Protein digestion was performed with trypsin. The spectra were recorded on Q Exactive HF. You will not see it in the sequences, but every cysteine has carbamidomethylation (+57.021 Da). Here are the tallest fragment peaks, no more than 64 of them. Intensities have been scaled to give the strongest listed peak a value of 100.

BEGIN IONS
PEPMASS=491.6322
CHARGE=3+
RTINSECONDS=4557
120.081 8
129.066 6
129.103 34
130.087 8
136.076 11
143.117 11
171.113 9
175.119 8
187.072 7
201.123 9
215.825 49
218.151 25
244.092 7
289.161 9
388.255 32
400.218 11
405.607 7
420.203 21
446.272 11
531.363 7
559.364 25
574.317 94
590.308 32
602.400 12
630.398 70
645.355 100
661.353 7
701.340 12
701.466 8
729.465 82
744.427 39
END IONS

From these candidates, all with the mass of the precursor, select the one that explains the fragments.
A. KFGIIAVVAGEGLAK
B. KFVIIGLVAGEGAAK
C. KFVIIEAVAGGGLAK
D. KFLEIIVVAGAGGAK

Option A, KFGIIAVVAGEGLAK.

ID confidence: confident
Fragment assignments:
  645.355 y7
  574.317 y6
  729.465 b7
  630.398 b6
  744.427 y8
  129.103 y1-H2O
  388.255 y4
  218.151 y2
  559.364 b5
  602.400 a6
  143.117 int GI-CO
  446.272 b4
  201.123 y2-NH3
  171.113 int GI
  701.466 a7
  120.081 immonium F
  130.087 y1-NH3
  531.363 a5
  244.092 int GEG
  187.072 int GE
  129.066 int AG